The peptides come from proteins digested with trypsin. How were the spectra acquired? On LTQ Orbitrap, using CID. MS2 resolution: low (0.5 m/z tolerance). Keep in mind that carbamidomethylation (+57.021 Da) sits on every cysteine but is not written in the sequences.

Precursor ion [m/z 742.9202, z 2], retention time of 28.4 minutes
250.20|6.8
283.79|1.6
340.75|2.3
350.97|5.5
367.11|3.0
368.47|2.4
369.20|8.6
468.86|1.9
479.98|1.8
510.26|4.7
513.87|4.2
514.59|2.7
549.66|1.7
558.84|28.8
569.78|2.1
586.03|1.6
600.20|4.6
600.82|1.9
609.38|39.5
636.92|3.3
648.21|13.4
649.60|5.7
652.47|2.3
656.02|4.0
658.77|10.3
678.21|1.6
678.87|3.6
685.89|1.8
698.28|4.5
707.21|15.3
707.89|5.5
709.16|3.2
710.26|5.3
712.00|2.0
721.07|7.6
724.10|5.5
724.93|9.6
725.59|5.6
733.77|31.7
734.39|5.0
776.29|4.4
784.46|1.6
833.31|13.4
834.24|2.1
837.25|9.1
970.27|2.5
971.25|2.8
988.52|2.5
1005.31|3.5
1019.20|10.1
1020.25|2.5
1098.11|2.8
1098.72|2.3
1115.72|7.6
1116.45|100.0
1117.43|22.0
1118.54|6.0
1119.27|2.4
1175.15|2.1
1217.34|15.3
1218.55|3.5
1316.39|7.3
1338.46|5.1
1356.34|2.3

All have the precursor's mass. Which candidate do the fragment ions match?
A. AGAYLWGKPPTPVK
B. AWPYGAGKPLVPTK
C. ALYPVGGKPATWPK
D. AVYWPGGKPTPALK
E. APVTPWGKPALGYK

Candidate E.

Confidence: 0.99
Matched peaks: [(350.97, "b4-H2O"), (367.11, "y3"), (369.20, "b4"), (510.26, "y9++"), (558.84, "y10++"), (609.38, "y11++"), (648.21, "y6"), (658.77, "y12++"), (707.21, "y13++"), (709.16, "b7"), (733.77, "precursor-H2O++"), (776.29, "y7"), (833.31, "y8"), (834.24, "y8 isotope"), (837.25, "b8"), (1005.31, "b10"), (1019.20, "y9"), (1020.25, "y9 isotope"), (1116.45, "y10"), (1117.43, "y10 isotope"), (1217.34, "y11"), (1338.46, "b13")]